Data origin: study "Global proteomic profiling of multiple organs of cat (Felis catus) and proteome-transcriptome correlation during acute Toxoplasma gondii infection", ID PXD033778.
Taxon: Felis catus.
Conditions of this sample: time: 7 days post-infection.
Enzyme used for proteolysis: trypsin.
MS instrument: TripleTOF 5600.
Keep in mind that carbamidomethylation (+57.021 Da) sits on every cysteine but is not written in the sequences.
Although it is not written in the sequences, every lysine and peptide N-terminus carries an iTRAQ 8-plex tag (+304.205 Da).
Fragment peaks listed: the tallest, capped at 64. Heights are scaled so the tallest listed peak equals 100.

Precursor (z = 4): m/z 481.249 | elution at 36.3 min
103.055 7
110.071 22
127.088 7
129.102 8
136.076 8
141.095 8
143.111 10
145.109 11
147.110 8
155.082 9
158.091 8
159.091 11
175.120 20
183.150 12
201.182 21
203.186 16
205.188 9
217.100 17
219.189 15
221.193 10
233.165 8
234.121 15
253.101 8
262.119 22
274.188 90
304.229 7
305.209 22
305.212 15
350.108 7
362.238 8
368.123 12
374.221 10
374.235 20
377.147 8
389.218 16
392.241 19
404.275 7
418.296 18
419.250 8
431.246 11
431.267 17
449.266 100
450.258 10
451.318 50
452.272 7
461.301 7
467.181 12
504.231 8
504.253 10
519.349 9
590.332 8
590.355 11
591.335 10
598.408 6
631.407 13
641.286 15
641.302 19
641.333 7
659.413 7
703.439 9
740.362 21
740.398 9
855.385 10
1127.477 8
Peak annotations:
* 175.120 = y1
* 274.188 = y2
* 389.218 = y3
* 504.231 = y4
* 641.302 = y5
* 740.362 = y6
* 855.385 = y7
* 392.241 = b1
* 449.266 = b2
* 659.413 = b4
* 158.091 = y1-NH3
* 631.407 = a4
* 641.333 = parent+++
* 368.123 = internal-HDD
* 377.147 = internal-NFD
* 110.071 = immonium H
* 305.212 = whole tag
Likeliest peptide: SGPLFNFDVHDDVR (near certain)
Share of listed intensity explained: 42%
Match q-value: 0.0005